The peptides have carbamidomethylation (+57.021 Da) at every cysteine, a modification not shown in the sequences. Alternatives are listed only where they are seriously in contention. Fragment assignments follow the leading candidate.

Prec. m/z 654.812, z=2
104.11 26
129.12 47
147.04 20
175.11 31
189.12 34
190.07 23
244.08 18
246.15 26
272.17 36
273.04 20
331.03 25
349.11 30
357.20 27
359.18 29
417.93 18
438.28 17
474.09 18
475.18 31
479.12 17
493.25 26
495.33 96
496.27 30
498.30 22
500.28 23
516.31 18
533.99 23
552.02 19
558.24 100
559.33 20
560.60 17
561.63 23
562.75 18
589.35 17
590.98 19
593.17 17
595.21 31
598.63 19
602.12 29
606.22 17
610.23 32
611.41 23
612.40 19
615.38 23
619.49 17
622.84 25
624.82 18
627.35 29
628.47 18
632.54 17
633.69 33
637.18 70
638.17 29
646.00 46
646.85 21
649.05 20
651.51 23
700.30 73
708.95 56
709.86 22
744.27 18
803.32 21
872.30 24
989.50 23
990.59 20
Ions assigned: 147.04 = y1 | 246.15 = y2 | 989.50 = y9 | 495.33 = y9++ | 589.35 = y11++ | 189.12 = b2 | 129.12 = y1-H2O | 357.20 = y3-H2O | 646.00 = p-H2O++
Peptide: MGMPSGHHVEVK
Confidence: firm, 99%
Alternatives: none close
Elemental formula: C55H89N17O16S2
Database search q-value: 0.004
Protein match: Zinc finger CCCH-type antiviral protein 1 (Zc3hav1, Q3UPF5)
Measured neutral mass: 1307.609 Da

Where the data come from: Species sampled: Mus musculus. Recorded for this sample: material: foetal testis; time: embryonic day 16.5; genotype: wild type; treatment: benzonase; extract: anti-HA immunoprecipitation. The protease here was trypsin. The measurements used Orbitrap Fusion Lumos as the mass spectrometer and HCD for fragmentation. Fragments were measured at unit resolution, so match them within 0.5 m/z.